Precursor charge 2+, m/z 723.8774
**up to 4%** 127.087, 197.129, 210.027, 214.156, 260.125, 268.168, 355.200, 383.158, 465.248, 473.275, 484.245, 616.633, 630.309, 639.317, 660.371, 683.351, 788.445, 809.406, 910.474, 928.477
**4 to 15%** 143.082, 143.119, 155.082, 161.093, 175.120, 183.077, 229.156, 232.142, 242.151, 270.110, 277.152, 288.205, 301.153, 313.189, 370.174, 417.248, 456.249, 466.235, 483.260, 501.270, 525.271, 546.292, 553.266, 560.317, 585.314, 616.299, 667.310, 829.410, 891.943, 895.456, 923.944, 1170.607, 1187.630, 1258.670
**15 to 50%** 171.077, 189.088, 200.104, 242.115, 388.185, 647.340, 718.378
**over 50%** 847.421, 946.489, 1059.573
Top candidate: STAQLVEATEELR - 99%
Modifications: none | Chemical formula: C60H103N17O24 | Error: +2.8 ppm | Explained intensity: 79% | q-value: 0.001 | Organism: Homo sapiens | Precursor neutral mass: 1445.740 Da | Specificity: one end was not made by the enzyme | Order not fixed by the main ion series: S1-T2
Matched peaks: y1 at 175.120 | y2 at 288.205 | y3 at 417.248 | y4 at 546.292 | y5 at 647.340 | y6 at 718.378 | y7 at 847.421 | y8 at 946.489 | y9 at 1059.573 | y10 at 1187.630 | y11 at 1258.670 | b2 at 189.088 | b3 at 260.125 | b4 at 388.185 | b5 at 501.270 | y5-NH3 at 630.309 | y7-H2O at 829.410 | y8-H2O at 928.477 | y10-NH3 at 1170.607 | y10-H2O(2+) at 585.314 | b2-H2O at 171.077 | b3-H2O at 242.115 | b4-H2O at 370.174 | b5-H2O at 483.260 | b5-NH3 at 484.245 | a2 at 161.093 | a5 at 473.275 | int(AQ) at 200.104 | int(QL-CO) at 214.156 | int(QL) at 242.151 | int(TAQ) at 301.153 | int(AQL) at 313.189

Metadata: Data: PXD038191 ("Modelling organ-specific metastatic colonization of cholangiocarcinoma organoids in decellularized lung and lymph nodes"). Organism(s): Homo sapiens. The protease used was trypsin. Note that the data were acquired on Orbitrap Fusion Lumos with HCD fragmentation.